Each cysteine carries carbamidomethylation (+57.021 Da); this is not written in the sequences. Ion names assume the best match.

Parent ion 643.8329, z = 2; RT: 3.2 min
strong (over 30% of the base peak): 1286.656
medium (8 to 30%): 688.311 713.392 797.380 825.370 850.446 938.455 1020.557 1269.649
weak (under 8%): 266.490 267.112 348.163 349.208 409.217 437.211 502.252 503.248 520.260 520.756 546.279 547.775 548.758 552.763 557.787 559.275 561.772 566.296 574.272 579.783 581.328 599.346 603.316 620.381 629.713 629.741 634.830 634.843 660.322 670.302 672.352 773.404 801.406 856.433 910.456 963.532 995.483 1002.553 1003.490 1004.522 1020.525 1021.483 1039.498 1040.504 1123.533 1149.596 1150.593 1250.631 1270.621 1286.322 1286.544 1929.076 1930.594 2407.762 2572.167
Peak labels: 349.208 y3+ +TTK | 599.346 y5+ +HL | 713.392 y6+ +N | 850.446 y7+ +H | 963.532 y8+ +L | 1020.557 y9+ +G | 1149.596 y10+ +E | 267.112 b2+ +HE | 437.211 b4+ +GL | 574.272 b5+ +H | 688.311 b6+ +N | 825.370 b7+ +H | 938.455 b8+ +L | 1039.498 b9+ +T | 520.260 b9++ | 1002.553 y9-H2O+ | 566.296 y10-H2O++ | 670.302 b6-H2O+ | 1021.483 b9-H2O+ | 1123.533 b10-NH3+ | 561.772 b10-H2O++ | 409.217 a4+ | 546.279 a5+ | 660.322 a6+ | 797.380 a7+ | 910.456 a8+ | 634.830 p-H2O++ | 1286.656 p+ | 502.252 LHNH internal
Candidates, best first:
1) HEGLHNHLTTK [0.99]
Formula: C55H87N19O17
Precursor error: -1.2 ppm
Explained intensity: 72%
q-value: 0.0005
Termini: one end was not made by the enzyme
Stretches of unproven order: T10-K11

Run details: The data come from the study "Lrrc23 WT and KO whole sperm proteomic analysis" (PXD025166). Species: Mus musculus. Sample conditions: material: sperm; genotype: Lrrc23 knockout; extract: urea lysate, trypsin digest. Digestion enzyme: trypsin. The mass spectrometer was timsTOF Pro.